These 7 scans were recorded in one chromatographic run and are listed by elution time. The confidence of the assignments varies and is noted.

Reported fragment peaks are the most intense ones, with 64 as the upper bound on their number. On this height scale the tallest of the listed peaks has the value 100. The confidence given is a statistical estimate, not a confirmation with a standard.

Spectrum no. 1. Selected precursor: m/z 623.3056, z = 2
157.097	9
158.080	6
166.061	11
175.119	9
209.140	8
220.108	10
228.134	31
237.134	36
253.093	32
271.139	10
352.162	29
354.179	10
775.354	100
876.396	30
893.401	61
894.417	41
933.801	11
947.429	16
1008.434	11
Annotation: 175.119 [y1], 775.354 [y8], 876.396 [y9], 947.429 [y10], 157.097 [b2], 228.134 [b3], 271.139 [GAAA internal]
Matches:
1. VGAAATPGGTGAC(+57.02)R (probable)

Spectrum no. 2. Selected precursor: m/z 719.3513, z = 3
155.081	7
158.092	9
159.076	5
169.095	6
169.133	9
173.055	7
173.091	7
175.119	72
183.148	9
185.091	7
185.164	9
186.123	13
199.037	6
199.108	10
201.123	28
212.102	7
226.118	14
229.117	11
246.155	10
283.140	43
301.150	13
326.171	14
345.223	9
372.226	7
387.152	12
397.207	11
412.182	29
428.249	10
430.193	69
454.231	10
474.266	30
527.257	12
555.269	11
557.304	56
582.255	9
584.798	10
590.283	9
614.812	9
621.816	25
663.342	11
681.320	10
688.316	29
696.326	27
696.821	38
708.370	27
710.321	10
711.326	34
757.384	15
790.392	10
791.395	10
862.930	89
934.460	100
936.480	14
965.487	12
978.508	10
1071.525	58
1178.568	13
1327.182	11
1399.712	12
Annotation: 175.119 [y1], 246.155 [y2], 345.223 [y3], 474.266 [y4], 708.370 [y6], 934.460 [y8], 1071.525 [y9], 862.930 [y16++], 173.055 [b2], 301.150 [b3], 430.193 [b4], 158.092 [y1-NH3], 527.257 [y9-H2O++], 283.140 [b3-H2O], 412.182 [b4-H2O], 159.076 [AS internal], 186.123 [GK internal], 201.123 [LD-CO internal], 229.117 [LD internal], 326.171 [PLD internal], 397.207 [PLDA internal]
Matches:
1. DGKEPLDASAVHPEAYEVAR via the M+2 peak (confident)

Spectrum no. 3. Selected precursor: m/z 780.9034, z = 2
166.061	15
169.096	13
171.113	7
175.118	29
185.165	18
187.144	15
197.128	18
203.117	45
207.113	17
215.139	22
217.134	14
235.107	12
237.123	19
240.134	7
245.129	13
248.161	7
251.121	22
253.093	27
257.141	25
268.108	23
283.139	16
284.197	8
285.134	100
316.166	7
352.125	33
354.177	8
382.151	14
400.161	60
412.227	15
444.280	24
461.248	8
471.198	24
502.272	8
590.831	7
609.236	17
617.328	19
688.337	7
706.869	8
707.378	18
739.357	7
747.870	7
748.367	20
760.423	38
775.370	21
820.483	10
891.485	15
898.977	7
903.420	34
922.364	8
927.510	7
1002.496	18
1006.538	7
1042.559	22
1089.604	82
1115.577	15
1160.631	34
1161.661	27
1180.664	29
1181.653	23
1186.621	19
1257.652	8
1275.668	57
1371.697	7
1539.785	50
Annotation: 175.118 [y1], 461.248 [y4], 707.378 [y6], 1089.604 [y10], 1160.631 [y11], 1275.668 [y12], 706.869 [y13++], 285.134 [b2], 400.161 [b3], 471.198 [b4], 1257.652 [y12-H2O], 382.151 [b3-H2O], 257.141 [a2], 284.197 [AIV internal]
Matches:
1. FHDAPTAIVFANTR via the M+1 peak (confident)

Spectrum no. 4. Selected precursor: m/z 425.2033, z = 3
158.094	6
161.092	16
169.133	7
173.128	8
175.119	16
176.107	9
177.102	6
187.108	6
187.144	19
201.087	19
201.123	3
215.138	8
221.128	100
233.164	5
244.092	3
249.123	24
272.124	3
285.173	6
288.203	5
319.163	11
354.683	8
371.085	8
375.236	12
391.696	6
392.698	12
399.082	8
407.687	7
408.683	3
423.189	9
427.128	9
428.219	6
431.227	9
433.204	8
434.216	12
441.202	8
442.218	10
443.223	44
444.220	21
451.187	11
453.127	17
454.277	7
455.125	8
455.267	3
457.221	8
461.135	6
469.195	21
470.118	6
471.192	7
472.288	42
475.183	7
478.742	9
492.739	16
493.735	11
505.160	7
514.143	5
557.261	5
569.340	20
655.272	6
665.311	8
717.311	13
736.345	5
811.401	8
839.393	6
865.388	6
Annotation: 175.119 [y1], 451.187 [b4], 665.311 [b6], 736.345 [b7], 865.388 [b8], 158.094 [y1-NH3], 423.189 [a4]
Matches:
1. AYSETLAETMR via the M+2 peak (unlikely)

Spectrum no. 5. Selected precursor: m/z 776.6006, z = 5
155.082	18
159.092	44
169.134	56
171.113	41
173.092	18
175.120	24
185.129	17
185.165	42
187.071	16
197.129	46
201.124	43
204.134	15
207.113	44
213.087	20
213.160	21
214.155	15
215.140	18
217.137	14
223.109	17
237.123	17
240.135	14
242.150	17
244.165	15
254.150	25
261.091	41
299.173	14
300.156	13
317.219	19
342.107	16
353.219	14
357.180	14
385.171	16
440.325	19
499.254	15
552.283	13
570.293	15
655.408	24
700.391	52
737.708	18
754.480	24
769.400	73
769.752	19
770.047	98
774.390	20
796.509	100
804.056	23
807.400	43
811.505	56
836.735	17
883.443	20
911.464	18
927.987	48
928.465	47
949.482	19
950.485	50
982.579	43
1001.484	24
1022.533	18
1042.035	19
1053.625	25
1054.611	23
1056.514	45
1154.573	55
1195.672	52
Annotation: 317.219 [y3], 774.390 [y7], 911.464 [y8], 1056.514 [y20++], 737.708 [y21+++], 1154.573 [y22++], 770.047 [y22+++], 440.325 [b4], 655.408 [b7], 754.480 [b8], 811.505 [b9], 1195.672 [b13], 807.400 [y15-NH3++], 242.150 [AAV internal], 254.150 [VGP internal], 300.156 [GEI internal], 385.171 [PTGE internal]
Matches:
1. KVIVAGSVGPTGEIMEPVGSLSHAAAVEMFHEQAEGLK via the M+3 peak (likely)
2. KVIVAGSVGPTGEIMEPVGALSHAAAVEM(+15.99)FHEQAEGLK via the M+3 peak (unlikely)
Different peptides fit this precursor.

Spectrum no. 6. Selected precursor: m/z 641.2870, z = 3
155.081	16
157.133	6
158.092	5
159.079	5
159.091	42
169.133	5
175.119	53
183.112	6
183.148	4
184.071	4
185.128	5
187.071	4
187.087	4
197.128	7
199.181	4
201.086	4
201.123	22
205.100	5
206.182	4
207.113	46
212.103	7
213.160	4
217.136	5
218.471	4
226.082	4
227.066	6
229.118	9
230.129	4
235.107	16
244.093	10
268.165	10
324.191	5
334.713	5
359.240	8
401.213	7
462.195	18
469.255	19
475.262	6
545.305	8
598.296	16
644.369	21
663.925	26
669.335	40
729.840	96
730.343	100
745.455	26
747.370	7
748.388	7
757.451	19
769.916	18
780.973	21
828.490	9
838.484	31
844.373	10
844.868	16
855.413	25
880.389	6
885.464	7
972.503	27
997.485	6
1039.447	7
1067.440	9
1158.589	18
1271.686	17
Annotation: 175.119 [y1], 469.255 [y3], 598.296 [y4], 669.335 [y5], 855.413 [y6], 997.485 [y8], 729.840 [y13++], 844.373 [y15++], 235.107 [b2], 1067.440 [b11], 158.092 [y1-NH3], 207.113 [a2], 1039.447 [a11], 462.195 [PGAVD(+21.98) internal], 159.091 [imm W], 730.343 [y13++ 13C], 844.868 [y15++ 13C]
Matches:
1. YANDPGAVDAAWAEFFR with a sodium ion in place of a proton (+21.982 Da) (unlocalised) (probable)

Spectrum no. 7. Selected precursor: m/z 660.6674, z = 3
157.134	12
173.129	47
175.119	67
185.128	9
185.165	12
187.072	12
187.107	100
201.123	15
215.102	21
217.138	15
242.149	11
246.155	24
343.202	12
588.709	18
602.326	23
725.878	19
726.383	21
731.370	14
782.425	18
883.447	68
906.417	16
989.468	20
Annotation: 175.119 [y1], 602.326 [y6], 731.370 [y7], 725.878 [y14++], 782.425 [y15++], 883.447 [y17++], 215.102 [b2], 187.107 [a2], 173.129 [LS-CO internal], 201.123 [LS internal], 242.149 [AGL internal], 726.383 [y14++ 13C]
Matches:
1. DVSDLSVLLDAVEAAGLDR + a sodium ion in place of a proton (+21.982 Da) (site open) (possible)

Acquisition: Species in the dataset: Alteromonas macleodii and Ruegeria pomeroyi DSS-3. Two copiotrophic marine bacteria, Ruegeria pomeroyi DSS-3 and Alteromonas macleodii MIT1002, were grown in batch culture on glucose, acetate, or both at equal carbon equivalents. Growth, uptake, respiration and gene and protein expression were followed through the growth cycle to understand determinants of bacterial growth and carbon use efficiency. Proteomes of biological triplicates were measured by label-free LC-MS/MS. Protein extracts, tryptic digest; trap and C18 Reprosil-Gold nanoLC column, 190 min formic acid/acetonitrile gradient; Orbitrap Fusion, orbitrap MS1 at 240000 resolution, data-dependent ion-trap MS/MS, label-free. Conditions of this sample: strain: DSS-3; material: cells; medium: acetate. The enzyme used for digestion was trypsin. The instrument was Orbitrap Fusion.